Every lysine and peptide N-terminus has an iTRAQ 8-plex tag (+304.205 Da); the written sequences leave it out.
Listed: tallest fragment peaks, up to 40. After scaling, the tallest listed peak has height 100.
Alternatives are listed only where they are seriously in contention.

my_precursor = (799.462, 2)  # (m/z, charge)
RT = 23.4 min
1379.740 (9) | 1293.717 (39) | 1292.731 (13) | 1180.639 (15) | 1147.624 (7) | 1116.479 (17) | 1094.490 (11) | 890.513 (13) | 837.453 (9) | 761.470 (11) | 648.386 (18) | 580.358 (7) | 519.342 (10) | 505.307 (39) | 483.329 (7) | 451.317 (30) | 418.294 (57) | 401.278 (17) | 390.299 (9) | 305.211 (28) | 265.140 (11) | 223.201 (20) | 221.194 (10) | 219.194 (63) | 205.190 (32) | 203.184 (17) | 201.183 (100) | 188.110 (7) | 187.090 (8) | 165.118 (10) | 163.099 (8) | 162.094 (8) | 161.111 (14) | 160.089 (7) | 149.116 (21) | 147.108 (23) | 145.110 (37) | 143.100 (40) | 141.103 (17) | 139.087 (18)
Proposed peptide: LTELEQEK, confident, 99%
PTMs: only the fixed ones | Molecular formula: C56[13C]14H120N16[15N]2O23 | Explained intensity: 26% | Bonds covered: 7 of 7 | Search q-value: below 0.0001 | Residues the ladder does not order: none
Assignments: 451.317 y1, 580.358 y2, 837.453 y4, 1180.639 y7, 418.294 b1, 519.342 b2, 648.386 b3, 761.470 b4, 890.513 b5, 1147.624 b7, 390.299 a1, 305.211 whole tag

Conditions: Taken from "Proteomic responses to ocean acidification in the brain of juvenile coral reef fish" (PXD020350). Material from Acanthochromis polyacanthus was analysed. Sample conditions: material: whole brain; time: juvenile, 5 weeks old; extract: protein, tryptic peptides, SCX fractionated; mixed channels: control and elevated CO2 (short-term, long-term, inter-generational) for sensitive and tolerant parental phenotypes. Proteolytic enzyme: trypsin. MS instrument: Q Exactive HF.